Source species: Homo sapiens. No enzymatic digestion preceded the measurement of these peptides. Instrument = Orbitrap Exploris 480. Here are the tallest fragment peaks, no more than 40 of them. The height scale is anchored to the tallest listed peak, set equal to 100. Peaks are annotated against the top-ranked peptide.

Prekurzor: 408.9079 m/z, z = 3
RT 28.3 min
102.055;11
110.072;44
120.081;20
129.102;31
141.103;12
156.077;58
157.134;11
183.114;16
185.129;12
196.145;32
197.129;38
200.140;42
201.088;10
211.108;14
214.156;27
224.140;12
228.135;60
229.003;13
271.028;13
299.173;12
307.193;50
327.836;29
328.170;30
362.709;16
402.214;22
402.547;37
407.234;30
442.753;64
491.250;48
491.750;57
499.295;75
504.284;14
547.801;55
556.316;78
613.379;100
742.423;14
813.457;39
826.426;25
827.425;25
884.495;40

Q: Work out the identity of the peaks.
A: y5 613.379, y5²⁺ 307.193, y6 742.423, y7 813.457, y7²⁺ 407.234, y8 884.495, y8²⁺ 442.753, y9²⁺ 499.295, y10²⁺ 556.316, b2 228.135, y6-H2O²⁺ 362.709, y10-NH3²⁺ 547.801, b2-NH3 211.108, a2 200.140, internal LA-CO 157.134, internal LA 185.129, internal AE 201.088, internal NLA 299.173, immonium E 102.055

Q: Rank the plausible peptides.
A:
1. INLAAEPKVNR 99%

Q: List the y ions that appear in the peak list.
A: y5, y6, y7, y8, y9 and y10.

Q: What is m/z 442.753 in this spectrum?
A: For m/z 442.753, the assignment is y8²⁺: the last 8 residues (AAEPKVNR), charge 2+.

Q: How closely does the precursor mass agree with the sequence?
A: Using the theoretical m/z of 408.9068, one obtains an error of +2.6 ppm.

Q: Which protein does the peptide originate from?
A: Heterogeneous nuclear ribonucleoprotein C-like 1 (HNRNPCL1, O60812), residues 82 to 92; the same sequence is also encoded elsewhere (other genes: 3).